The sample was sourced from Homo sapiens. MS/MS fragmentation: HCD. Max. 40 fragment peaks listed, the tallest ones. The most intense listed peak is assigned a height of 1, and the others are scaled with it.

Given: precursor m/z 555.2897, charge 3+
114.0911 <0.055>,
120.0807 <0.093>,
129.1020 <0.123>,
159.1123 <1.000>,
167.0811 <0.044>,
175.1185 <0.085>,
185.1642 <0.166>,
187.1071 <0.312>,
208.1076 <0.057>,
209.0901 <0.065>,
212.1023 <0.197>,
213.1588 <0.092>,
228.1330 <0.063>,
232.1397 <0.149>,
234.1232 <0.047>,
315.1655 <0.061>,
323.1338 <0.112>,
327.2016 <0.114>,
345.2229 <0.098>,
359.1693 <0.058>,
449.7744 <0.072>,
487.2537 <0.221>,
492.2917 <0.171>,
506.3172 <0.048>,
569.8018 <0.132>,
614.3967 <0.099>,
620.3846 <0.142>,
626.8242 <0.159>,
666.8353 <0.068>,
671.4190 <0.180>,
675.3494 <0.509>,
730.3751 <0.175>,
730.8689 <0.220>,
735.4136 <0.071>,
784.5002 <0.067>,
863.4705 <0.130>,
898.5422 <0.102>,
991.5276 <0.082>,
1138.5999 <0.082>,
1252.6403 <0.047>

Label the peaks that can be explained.
120.0807  immonium F
159.1123  a2
175.1185  y1
187.1071  b2
212.1023  int(PN)
228.1330  int(VQ)
232.1397  y2
315.1655  b3
345.2229  y3
359.1693  int(PNF)
492.2917  y4
569.8018  y9++
620.3846  y5
626.8242  y10++
666.8353  y11-NH3++
675.3494  y11++
730.3751  y12-H2O++
730.8689  y12-NH3++
735.4136  y6
863.4705  y7
991.5276  y8
1138.5999  y9
1252.6403  y10

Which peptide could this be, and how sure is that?
SVQPNFQQDKFLGR 99%
Another precursor seems to contribute: VLNLGPITRK, charge 2, m/z 555.85; its peaks: b2 213.1588, b3 327.2016, y5 614.3967, y6 671.4190, y7 784.5002, y8 898.5422